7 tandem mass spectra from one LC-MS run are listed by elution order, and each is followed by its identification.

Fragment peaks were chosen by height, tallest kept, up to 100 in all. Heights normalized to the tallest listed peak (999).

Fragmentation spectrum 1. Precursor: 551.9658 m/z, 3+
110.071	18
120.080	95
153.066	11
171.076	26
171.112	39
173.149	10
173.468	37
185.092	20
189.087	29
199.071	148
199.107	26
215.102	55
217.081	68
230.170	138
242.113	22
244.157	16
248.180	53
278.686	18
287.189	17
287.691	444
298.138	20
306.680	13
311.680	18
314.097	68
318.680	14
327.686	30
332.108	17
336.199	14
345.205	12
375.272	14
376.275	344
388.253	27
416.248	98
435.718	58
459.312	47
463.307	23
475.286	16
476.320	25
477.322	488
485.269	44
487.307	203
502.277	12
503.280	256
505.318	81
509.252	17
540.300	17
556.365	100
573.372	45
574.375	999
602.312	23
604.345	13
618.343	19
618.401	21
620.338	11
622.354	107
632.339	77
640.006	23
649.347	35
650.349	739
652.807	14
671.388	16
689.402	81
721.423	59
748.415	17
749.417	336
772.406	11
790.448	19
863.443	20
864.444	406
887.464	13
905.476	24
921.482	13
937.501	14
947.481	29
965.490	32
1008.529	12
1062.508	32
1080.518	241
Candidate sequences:
  [+229.1629]-WSFVDTDPTK[+229.1629] | 0.99
Species: Chaetomium thermophilum | Order not fixed by the main ion series: none
Peak labels:
* 376.275 = y1
* 477.322 = y2
* 574.375 = y3
* 287.691 = y3²⁺
* 689.402 = y4
* 345.205 = y4²⁺
* 790.448 = y5
* 905.476 = y6
* 416.248 = b1
* 503.280 = b2
* 650.349 = b3
* 749.417 = b4
* 864.444 = b5
* 965.490 = b6
* 1080.518 = b7
* 459.312 = y2-H2O
* 556.365 = y3-H2O
* 278.686 = y3-H2O²⁺
* 671.388 = y4-H2O
* 336.199 = y4-H2O²⁺
* 887.464 = y6-H2O
* 485.269 = b2-H2O
* 632.339 = b3-H2O
* 947.481 = b6-H2O
* 1062.508 = b7-H2O
* 388.253 = a1
* 475.286 = a2
* 622.354 = a3
* 721.423 = a4
* 937.501 = a6
* 171.112 = internal PT-CO
* 189.087 = internal DT-CO
* 199.071 = internal DT-H2O
* 199.107 = internal PT
* 215.102 = internal VD
* 217.081 = internal DT
* 314.097 = internal DTD-H2O
* 332.108 = internal DTD
* 120.080 = imm(F)
* 230.170 = intact tag

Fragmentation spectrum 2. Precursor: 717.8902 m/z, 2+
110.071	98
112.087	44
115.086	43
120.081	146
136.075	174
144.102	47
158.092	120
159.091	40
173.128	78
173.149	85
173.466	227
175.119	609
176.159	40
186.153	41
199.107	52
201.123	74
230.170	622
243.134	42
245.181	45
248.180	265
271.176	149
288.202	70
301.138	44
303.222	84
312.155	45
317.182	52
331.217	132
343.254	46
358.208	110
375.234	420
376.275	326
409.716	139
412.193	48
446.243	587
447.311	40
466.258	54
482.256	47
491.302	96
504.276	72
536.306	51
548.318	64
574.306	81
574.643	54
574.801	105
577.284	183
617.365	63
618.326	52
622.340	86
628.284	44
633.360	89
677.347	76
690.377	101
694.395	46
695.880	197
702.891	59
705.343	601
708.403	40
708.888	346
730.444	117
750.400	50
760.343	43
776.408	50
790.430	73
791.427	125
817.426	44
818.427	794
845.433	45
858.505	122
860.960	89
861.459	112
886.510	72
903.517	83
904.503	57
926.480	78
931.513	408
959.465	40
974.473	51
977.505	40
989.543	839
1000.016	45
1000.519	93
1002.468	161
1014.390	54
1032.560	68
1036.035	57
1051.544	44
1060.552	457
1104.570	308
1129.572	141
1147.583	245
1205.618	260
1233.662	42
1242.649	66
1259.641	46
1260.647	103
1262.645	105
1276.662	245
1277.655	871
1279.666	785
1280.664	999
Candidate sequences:
  [+229.1629]-TDMQLLESLR | 0.99
Species: Chaetomium thermophilum | Order not fixed by the main ion series: none
Peak labels:
* 175.119 = y1
* 288.202 = y2
* 375.234 = y3
* 504.276 = y4
* 617.365 = y5
* 730.444 = y6
* 858.505 = y7
* 989.543 = y8
* 1104.570 = y9
* 331.217 = b1
* 446.243 = b2
* 577.284 = b3
* 705.343 = b4
* 818.427 = b5
* 931.513 = b6
* 1060.552 = b7
* 1147.583 = b8
* 158.092 = y1-NH3
* 271.176 = y2-NH3
* 358.208 = y3-NH3
* 1129.572 = b8-H2O
* 1242.649 = b9-H2O
* 303.222 = a1
* 677.347 = a4
* 790.430 = a5
* 903.517 = a6
* 1032.560 = a7
* 708.888 = prec-H2O²⁺
* 173.128 = internal SL-CO
* 201.123 = internal SL
* 243.134 = internal LE
* 112.087 = imm(R-NH3)
* 230.170 = intact tag

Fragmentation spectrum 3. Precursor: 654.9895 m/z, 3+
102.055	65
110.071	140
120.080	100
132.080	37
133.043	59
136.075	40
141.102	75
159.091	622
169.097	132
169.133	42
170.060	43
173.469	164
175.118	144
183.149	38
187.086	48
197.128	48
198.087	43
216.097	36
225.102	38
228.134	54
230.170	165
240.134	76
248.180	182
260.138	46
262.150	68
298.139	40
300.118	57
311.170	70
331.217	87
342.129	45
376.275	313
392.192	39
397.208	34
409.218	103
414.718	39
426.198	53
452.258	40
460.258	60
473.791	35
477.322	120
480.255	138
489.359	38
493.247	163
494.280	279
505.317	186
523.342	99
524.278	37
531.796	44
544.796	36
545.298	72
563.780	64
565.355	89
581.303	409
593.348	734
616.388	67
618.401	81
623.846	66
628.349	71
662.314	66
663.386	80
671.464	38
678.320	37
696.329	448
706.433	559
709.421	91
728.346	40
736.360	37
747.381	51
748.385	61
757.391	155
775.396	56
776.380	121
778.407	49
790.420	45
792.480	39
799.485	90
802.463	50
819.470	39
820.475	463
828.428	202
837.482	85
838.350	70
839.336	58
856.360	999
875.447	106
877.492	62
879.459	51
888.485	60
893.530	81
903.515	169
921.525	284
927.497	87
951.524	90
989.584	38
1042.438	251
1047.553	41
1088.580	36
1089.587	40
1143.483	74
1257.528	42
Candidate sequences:
  [+229.1629]-TYVLNTWC[+57.0215]DTAFSR | 0.99
Species: Chaetomium thermophilum | Order not fixed by the main ion series: none
Peak labels:
* 175.118 = y1
* 262.150 = y2
* 409.218 = y3
* 480.255 = y4
* 581.303 = y5
* 696.329 = y6
* 856.360 = y7
* 1042.438 = y8
* 1143.483 = y9
* 1257.528 = y10
* 331.217 = b1
* 494.280 = b2
* 593.348 = b3
* 706.433 = b4
* 820.475 = b5
* 921.525 = b6
* 392.192 = y3-NH3
* 678.320 = y6-H2O
* 838.350 = y7-H2O
* 839.336 = y7-NH3
* 802.463 = b5-H2O
* 903.515 = b6-H2O
* 1089.587 = b7-H2O
* 565.355 = a3
* 792.480 = a5
* 893.530 = a6
* 198.087 = internal NT-H2O
* 216.097 = internal NT
* 228.134 = internal LN
* 120.080 = imm(F)
* 133.043 = imm(C(cam))
* 136.075 = imm(Y)
* 159.091 = imm(W)
* 230.170 = intact tag

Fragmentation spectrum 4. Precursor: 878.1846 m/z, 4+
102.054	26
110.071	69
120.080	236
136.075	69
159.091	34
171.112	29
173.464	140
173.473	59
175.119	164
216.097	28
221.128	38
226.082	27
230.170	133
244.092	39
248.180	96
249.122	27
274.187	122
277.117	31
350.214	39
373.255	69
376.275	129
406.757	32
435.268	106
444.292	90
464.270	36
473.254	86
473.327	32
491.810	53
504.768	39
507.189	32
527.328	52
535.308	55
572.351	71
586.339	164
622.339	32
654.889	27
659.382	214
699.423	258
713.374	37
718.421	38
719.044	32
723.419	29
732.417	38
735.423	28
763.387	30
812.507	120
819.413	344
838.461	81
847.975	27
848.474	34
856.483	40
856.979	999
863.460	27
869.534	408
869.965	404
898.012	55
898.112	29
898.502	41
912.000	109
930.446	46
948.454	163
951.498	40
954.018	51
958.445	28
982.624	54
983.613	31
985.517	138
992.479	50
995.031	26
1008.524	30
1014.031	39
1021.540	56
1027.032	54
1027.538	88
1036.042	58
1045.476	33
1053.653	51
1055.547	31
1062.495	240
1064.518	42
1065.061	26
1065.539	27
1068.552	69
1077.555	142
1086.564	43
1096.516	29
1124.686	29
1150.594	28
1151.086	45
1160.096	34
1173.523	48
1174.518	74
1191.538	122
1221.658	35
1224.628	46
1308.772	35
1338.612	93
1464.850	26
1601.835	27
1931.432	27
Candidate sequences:
  [+229.1629]-QDILLGLAATTHPDFM[+15.9949]TTFENEC[+57.0215]SQAVVR | 0.99
Species: Chaetomium thermophilum | Order not fixed by the main ion series: Q1-D2, L7-A8, T10-H12, P13-D14
Peak labels:
* 175.119 = y1
* 274.187 = y2
* 373.255 = y3
* 444.292 = y4
* 572.351 = y5
* 659.382 = y6
* 819.413 = y7
* 948.454 = y8
* 1062.495 = y9
* 1191.538 = y10
* 1338.612 = y11
* 473.254 = b2
* 586.339 = b3
* 699.423 = b4
* 812.507 = b5
* 869.534 = b6
* 1053.653 = b8
* 1124.686 = b9
* 732.417 = b12²⁺
* 838.461 = b14²⁺
* 912.000 = b15²⁺
* 985.517 = b16²⁺
* 1036.042 = b17²⁺
* 1086.564 = b18²⁺
* 1160.096 = b19²⁺
* 1224.628 = b20²⁺
* 930.446 = y8-H2O
* 1045.476 = y9-NH3
* 1173.523 = y10-H2O
* 1174.518 = y10-NH3
* 1308.772 = b11-H2O
* 723.419 = b12-H2O²⁺
* 1027.032 = b17-H2O²⁺
* 1077.555 = b18-H2O²⁺
* 1151.086 = b19-H2O²⁺
* 171.112 = internal LG
* 216.097 = internal SQ
* 221.128 = internal TF-CO
* 226.082 = internal EN-H2O
* 244.092 = internal EN
* 249.122 = internal TF
* 277.117 = internal FE
* 507.189 = internal PDFM[+15.9949]
* 102.054 = imm(E)
* 110.071 = imm(H)
* 120.080 = imm(F)
* 230.170 = intact tag
* 1027.538 = b17-H2O²⁺ 13C

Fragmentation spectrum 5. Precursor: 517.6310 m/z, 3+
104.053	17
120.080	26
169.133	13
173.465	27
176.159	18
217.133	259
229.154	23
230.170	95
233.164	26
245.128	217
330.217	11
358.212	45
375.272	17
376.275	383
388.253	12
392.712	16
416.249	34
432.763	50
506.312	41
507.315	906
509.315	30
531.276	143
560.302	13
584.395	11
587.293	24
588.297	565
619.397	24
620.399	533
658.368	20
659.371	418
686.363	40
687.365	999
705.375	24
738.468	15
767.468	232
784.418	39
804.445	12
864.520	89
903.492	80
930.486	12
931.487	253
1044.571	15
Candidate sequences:
  [+229.1629]-WDGVPFIMK[+229.1629] | 0.99
Species: Chaetomium thermophilum | Order not fixed by the main ion series: none
Peak labels:
* 376.275 = y1
* 507.315 = y2
* 620.399 = y3
* 767.468 = y4
* 864.520 = y5
* 432.763 = y5²⁺
* 416.249 = b1
* 531.276 = b2
* 588.297 = b3
* 687.365 = b4
* 784.418 = b5
* 931.487 = b6
* 1044.571 = b7
* 388.253 = a1
* 560.302 = a3
* 659.371 = a4
* 903.492 = a6
* 217.133 = internal PF-CO
* 245.128 = internal PF
* 358.212 = internal PFI
* 104.053 = imm(M)
* 120.080 = imm(F)
* 230.170 = intact tag

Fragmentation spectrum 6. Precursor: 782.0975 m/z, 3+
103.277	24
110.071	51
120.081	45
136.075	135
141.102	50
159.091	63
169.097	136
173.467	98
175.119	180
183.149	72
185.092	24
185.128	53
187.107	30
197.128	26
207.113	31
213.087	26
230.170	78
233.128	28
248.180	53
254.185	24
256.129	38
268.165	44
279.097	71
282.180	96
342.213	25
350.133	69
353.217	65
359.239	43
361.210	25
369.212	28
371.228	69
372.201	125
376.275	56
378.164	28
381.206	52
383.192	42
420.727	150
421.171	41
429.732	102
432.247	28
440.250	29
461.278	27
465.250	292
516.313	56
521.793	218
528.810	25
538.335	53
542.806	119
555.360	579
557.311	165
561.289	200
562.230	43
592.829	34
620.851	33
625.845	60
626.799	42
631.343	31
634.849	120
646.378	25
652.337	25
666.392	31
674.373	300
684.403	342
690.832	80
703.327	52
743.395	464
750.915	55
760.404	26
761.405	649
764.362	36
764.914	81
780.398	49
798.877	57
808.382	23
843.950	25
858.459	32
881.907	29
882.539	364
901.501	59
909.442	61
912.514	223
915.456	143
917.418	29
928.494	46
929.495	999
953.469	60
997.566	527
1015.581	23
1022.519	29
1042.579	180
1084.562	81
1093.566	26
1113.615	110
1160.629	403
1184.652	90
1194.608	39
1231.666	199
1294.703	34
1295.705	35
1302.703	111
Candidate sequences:
  [+229.1629]-MAEISPALAAYDVVEPVALR | 0.99
Species: Chaetomium thermophilum | Order not fixed by the main ion series: P16-V17, A18-L19
Peak labels:
* 175.119 = y1
* 359.239 = y3
* 555.360 = y5
* 684.403 = y6
* 882.539 = y8
* 997.566 = y9
* 1160.629 = y10
* 1231.666 = y11
* 1302.703 = y12
* 361.210 = b1
* 432.247 = b2
* 561.289 = b3
* 674.373 = b4
* 761.405 = b5
* 858.459 = b6
* 929.495 = b7
* 1042.579 = b8
* 1113.615 = b9
* 1184.652 = b10
* 342.213 = y3-NH3
* 538.335 = y5-NH3
* 666.392 = y6-H2O
* 743.395 = b5-H2O
* 646.378 = a4
* 901.501 = a7
* 141.102 = internal PA-CO
* 169.097 = internal PA
* 185.092 = internal SP
* 185.128 = internal AL
* 197.128 = internal PV
* 256.129 = internal SPA
* 268.165 = internal PVA
* 279.097 = internal YD
* 282.180 = internal PAL
* 350.133 = internal AYD
* 353.217 = internal PALA
* 369.212 = internal ISPA
* 378.164 = internal YDV
* 421.171 = internal AAYD
* 136.075 = imm(Y)
* 230.170 = intact tag

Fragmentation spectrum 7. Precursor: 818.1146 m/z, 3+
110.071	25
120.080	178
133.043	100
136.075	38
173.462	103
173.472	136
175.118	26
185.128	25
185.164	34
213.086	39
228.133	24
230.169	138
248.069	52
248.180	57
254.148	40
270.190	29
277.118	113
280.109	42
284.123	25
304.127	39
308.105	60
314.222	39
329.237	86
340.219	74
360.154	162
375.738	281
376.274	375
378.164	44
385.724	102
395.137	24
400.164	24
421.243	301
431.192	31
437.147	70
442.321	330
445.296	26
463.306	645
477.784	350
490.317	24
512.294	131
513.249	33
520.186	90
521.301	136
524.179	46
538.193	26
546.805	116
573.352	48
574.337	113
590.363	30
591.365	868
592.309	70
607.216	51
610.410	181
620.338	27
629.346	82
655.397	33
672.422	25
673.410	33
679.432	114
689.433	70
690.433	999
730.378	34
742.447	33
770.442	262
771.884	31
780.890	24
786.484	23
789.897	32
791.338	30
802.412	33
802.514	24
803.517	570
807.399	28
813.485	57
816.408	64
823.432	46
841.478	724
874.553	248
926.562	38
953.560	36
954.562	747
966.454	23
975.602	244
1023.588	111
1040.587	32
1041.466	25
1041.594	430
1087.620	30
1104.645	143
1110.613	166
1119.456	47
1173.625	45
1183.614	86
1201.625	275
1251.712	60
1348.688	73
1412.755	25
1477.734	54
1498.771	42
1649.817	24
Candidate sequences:
  [+229.1629]-VLPAC[+57.0215]ALSC[+57.0215]FETAIVQSK[+229.1629] | 0.99
Species: Chaetomium thermophilum | Order not fixed by the main ion series: P3-A4
Peak labels:
* 376.274 = y1
* 463.306 = y2
* 591.365 = y3
* 690.433 = y4
* 803.517 = y5
* 874.553 = y6
* 975.602 = y7
* 1104.645 = y8
* 1251.712 = y9
* 1498.771 = y11
* 329.237 = b1
* 442.321 = b2
* 610.410 = b4
* 770.442 = b5
* 841.478 = b6
* 954.562 = b7
* 1041.594 = b8
* 1201.625 = b9
* 1348.688 = b10
* 1477.734 = b11
* 1649.817 = b13
* 445.296 = y2-H2O
* 573.352 = y3-H2O
* 574.337 = y3-NH3
* 672.422 = y4-H2O
* 673.410 = y4-NH3
* 786.484 = y5-NH3
* 1087.620 = y8-NH3
* 1023.588 = b8-H2O
* 1183.614 = b9-H2O
* 742.447 = a5
* 813.485 = a6
* 926.562 = a7
* 1173.625 = a9
* 185.128 = internal AL
* 228.133 = internal VQ
* 248.069 = internal SC[+57.0215]
* 277.118 = internal FE
* 280.109 = internal C[+57.0215]F-CO
* 308.105 = internal C[+57.0215]F
* 360.154 = internal FET-H2O
* 378.164 = internal FET
* 395.137 = internal SC[+57.0215]F
* 400.164 = internal PAC[+57.0215]A
* 437.147 = internal C[+57.0215]FE
* 513.249 = internal PAC[+57.0215]AL
* 524.179 = internal SC[+57.0215]FE
* 538.193 = internal C[+57.0215]FET
* 120.080 = imm(F)
* 133.043 = imm(C(cam))
* 230.169 = intact tag

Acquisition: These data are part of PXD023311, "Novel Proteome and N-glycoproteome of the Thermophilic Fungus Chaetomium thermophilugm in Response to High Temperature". Biological source: Thermochaetoides thermophila. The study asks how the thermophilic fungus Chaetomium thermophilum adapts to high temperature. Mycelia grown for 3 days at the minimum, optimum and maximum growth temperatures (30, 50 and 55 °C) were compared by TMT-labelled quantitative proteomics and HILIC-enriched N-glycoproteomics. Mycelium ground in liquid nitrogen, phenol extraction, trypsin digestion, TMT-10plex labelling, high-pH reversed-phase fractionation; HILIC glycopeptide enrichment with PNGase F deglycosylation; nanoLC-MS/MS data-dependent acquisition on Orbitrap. Recorded for this sample: strain: CGMCC 3.17990; material: mycelium; medium: CCM medium; time: 3 days growth; temperature: 30, 50 and 55 °C mixed in one TMT set; fraction: 3. Proteins were digested with trypsin. The measurements used Q Exactive Plus as the mass spectrometer and HCD for fragmentation.